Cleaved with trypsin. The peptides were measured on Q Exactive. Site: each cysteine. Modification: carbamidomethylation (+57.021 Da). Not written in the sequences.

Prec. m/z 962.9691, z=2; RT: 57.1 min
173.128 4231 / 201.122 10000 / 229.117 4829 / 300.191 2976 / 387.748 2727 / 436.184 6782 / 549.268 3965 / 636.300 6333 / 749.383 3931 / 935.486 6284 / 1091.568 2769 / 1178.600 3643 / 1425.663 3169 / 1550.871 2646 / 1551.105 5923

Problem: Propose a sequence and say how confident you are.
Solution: SLVEASCSGVSVLSLCEK
Certainty: 0.99
Competing matches: n/a

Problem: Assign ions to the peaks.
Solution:
173.128: a2
201.122: b2
229.117: internal VE
300.191: b3
436.184: y3
549.268: y4
636.300: y5
749.383: y6
935.486: y8
1091.568: y10
1178.600: y11
1425.663: y13

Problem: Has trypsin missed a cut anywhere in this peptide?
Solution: Zero.

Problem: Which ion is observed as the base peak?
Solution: The ion b2 gives the peak at m/z 201.122; it corresponds to the first 2 residues (SL), charge 1+.

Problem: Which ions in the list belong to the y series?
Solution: y3, y4, y5, y6, y8, y10, y11 and y13.